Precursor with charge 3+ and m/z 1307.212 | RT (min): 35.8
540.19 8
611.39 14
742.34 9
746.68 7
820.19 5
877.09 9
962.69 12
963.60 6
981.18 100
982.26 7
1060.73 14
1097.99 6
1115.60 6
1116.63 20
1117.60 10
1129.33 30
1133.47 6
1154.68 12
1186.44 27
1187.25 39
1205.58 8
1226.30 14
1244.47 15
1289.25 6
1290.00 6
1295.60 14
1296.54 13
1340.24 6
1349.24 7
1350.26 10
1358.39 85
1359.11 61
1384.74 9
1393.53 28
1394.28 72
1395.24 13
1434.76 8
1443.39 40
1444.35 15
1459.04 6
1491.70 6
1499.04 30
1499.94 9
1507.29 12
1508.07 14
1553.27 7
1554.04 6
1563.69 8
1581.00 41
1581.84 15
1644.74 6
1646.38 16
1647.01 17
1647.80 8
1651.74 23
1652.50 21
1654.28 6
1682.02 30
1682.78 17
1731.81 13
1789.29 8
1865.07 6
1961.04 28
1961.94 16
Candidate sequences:
* QDVDVAMFQVAPMDDHGYFN(deam)FGPNASHMMAMC(cam)ER | fair, 65%
* QDVDVAMFQVAPMDDHGYFNFGPN(deam)ASHMMAMC(cam)ER | speculative, 15%
Localization is not certain.
What each peak is (top candidate): 540.19 b5-NH3, 611.39 b6-NH3, 742.34 b7-NH3, 820.19 y14²⁺, 1060.73 y18²⁺, 1115.60 b10-H2O, 1116.63 b10-NH3, 1117.60 b10-NH3 M+1, 1129.33 y19²⁺, 1133.47 b10, 1187.25 y20²⁺, 1226.30 y32³⁺, 1244.47 y21²⁺, 1340.24 b24-H2O²⁺, 1349.24 b24²⁺, 1358.39 y23²⁺, 1384.74 b25²⁺, 1394.28 y24²⁺, 1434.76 y12 or y25-H2O²⁺, 1443.39 y25²⁺, 1491.70 y13, 1508.07 y26²⁺, 1553.27 b28-H2O²⁺, 1581.00 y27²⁺, 1644.74 b15-H2O, 1647.01 y28²⁺, 1654.28 b30-H2O²⁺, 1682.02 y29²⁺, 1731.81 y30²⁺, 1789.29 y31²⁺

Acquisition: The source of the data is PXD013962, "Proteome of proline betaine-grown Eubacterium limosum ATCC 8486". Organism of origin: Eubacterium limosum. Digestion of the proteins employed trypsin. Instrument: Orbitrap Fusion. Fragment tolerance: 0.5 m/z.